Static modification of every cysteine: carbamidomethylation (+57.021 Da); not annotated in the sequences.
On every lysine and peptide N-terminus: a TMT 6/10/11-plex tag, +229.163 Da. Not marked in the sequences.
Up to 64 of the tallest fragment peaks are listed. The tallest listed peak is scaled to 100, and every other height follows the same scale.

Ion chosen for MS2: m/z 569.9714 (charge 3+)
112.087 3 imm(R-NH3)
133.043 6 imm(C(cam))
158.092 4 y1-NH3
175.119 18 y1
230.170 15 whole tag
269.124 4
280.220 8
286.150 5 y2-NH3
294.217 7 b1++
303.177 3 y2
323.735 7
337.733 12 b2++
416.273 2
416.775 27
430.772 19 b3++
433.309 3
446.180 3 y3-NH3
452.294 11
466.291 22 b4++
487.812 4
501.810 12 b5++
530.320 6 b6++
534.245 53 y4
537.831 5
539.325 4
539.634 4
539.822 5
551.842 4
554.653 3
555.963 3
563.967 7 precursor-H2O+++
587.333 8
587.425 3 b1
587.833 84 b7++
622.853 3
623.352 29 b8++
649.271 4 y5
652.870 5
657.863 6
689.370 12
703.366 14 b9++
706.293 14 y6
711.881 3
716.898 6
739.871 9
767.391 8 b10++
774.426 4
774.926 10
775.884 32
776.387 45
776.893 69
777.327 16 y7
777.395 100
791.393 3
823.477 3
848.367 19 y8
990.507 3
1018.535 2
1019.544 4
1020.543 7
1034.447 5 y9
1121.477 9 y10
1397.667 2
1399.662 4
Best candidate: KSWAAGDACQR
Confidence: secure
PTMs: only the fixed ones
Calculated monoisotopic mass: 1706.8928 Da
Matched intensity: 48%
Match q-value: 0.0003
From protein: 2-methylcitrate dehydratase-like protein (CTHT_0013170, G0S1D1)
Residues: 294-304
Species: Chaetomium thermophilum
Measured neutral mass: 1706.892 Da
Order not shown by the fragments: none

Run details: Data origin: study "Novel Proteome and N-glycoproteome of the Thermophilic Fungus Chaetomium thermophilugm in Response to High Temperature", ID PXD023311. The sample material stems from Thermochaetoides thermophila. Sample conditions: strain: CGMCC 3.17990; material: mycelium; medium: CCM medium; time: 3 days growth; temperature: 30, 50 and 55 °C mixed in one TMT set; fraction: 18. Digestion protease: trypsin. Precursors were fragmented using HCD; instrument: Q Exactive Plus.